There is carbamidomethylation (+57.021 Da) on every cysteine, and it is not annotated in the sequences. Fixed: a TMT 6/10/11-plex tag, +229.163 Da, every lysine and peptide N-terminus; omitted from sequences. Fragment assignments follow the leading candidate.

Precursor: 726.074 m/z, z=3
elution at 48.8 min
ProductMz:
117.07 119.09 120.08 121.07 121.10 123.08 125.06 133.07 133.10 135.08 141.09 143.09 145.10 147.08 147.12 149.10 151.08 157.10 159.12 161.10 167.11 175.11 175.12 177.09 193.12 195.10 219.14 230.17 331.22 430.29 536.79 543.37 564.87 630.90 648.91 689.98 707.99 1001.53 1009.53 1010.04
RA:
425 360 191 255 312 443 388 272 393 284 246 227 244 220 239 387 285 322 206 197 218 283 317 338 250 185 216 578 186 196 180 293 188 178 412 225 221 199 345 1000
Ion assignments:
175.12 → y1 +R
331.22 → b1 +T
430.29 → b2 +V
543.37 → b3 +L
564.87 → b6(2+) +VKE
120.08 → immonium F
230.17 → tag ion
Peptide call: TVLVKECYSTFTNR
Posterior probability: 90%
Next best: none
Chemical formula: C91[13C]8H160N22[15N]2O28S
Theoretical neutral mass: 2175.1764 Da
Share of listed intensity explained: 16%
Bonds covered: 5 of 13
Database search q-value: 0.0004
Protein's organism: Mus musculus

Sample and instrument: This one is from Mus musculus. RIPA lysis, acetone precipitation, reduction/alkylation, trypsin digestion, TMT11plex labelling per tissue (5 male, 5 female, pooled reference), ZIC-HILIC glycopeptide enrichment; nanoLC on Aurora column, Orbitrap Exploris 240, positive DDA, stepped HCD for glycopeptides. The sample: strain: C57BL/6N; material: small intestine; extract: glycopeptide enriched (ZIC-HILIC); sex: 5 male and 5 female mice plus pooled reference in one TMT set. The digesting enzyme was trypsin. Data were collected with HCD fragmentation on Orbitrap Exploris 240.